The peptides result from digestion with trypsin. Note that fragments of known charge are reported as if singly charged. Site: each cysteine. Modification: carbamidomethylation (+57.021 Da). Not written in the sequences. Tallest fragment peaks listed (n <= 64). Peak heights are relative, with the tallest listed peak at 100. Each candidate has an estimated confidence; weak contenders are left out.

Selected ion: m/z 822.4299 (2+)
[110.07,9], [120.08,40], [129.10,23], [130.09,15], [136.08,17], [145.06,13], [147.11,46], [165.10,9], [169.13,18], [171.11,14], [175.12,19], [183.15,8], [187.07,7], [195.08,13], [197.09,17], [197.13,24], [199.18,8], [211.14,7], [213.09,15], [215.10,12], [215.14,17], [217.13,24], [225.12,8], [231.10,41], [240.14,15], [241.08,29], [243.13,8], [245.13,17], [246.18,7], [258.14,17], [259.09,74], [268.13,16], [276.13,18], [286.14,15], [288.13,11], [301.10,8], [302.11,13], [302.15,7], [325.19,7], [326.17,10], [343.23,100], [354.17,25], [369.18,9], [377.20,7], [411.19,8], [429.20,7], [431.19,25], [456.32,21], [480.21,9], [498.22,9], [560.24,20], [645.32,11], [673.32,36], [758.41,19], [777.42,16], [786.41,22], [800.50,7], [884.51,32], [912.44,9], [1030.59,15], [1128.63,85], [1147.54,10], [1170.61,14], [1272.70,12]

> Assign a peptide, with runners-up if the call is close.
{"EELGSPFGEELLPVK": 0.99}

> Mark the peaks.
147.11 y1 +K; 246.18 y2 +V; 343.23 y3 +P; 456.32 y4 +L; 884.51 y8; 1128.63 y10 +PF; 259.09 b2 +EE; 429.20 b4 +LG; 129.10 y1-H2O; 130.09 y1-NH3; 241.08 b2-H2O; 354.17 b3-H2O; 411.19 b4-H2O; 498.22 b5-H2O; 231.10 a2; 145.06 internal GS; 169.13 internal PV-CO; 171.11 internal LG; 183.15 internal LP-CO; 187.07 internal GE; 197.13 internal PV; 211.14 internal LP; 215.14 internal EL-CO; 217.13 internal PF-CO; 225.12 internal EL-H2O; 240.14 internal LGS-H2O; 243.13 internal EL; 245.13 internal PF; 258.14 internal LGS; 302.15 internal PFG; 431.19 internal PFGE; 560.24 internal PFGEE; 673.32 internal PFGEEL; 120.08 immonium F

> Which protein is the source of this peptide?
SFRICE_001858 (SFRICE_001858, A0A2H1V7H1, Spodoptera frugiperda), residues 247 to 261 (shared; other genes: 1).

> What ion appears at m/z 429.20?
Ion: b4. m/z: 429.20. Corresponds to the first 4 residues (EELG), charge 1+.